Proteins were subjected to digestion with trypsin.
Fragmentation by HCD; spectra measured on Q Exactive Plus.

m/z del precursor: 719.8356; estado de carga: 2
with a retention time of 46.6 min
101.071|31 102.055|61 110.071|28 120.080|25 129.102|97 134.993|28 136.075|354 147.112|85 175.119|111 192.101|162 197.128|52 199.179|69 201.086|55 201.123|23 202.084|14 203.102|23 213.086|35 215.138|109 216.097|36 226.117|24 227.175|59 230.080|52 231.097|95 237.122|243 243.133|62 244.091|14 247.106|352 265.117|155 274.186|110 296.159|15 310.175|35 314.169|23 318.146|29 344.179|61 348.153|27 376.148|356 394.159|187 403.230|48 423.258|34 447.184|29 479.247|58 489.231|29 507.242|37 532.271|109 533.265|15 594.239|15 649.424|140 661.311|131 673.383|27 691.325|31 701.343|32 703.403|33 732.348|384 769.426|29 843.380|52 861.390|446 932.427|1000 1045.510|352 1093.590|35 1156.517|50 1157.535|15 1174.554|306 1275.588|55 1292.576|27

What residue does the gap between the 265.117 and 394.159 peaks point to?
Spacing 129.042 -> glutamate (E), residue mass 129.043.

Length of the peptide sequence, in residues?
Residue count: 12.

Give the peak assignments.
y1 at 175.12 | y2 at 274.19 | y3 at 403.23 | y4 at 532.27 | y5 at 661.31 | y6 at 732.35 | y7 at 861.39 | y8 at 932.43 | y9 at 1045.51 | y10 at 1174.55 | y11 at 1275.59 | b2 at 265.12 | b3 at 394.16 | b4 at 507.24 | y7-H2O at 843.38 | y10-NH3 at 1157.54 | b2-H2O at 247.11 | b3-H2O at 376.15 | b4-H2O at 489.23 | a2 at 237.12 | a4 at 479.25 | int. AE at 201.09 | int. TE-CO at 203.10 | int. TE-H2O at 213.09 | int. EI-CO at 215.14 | int. TE at 231.10 | int. EI at 243.13 | int. EIA-H2O at 296.16 | int. EIA at 314.17 | int. TEI at 344.18 | imm E at 102.06 | imm Y at 136.08

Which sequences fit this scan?
YTEIAEAEEEVR
How sure: very high
Alternatives: none found

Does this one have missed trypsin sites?
There are none.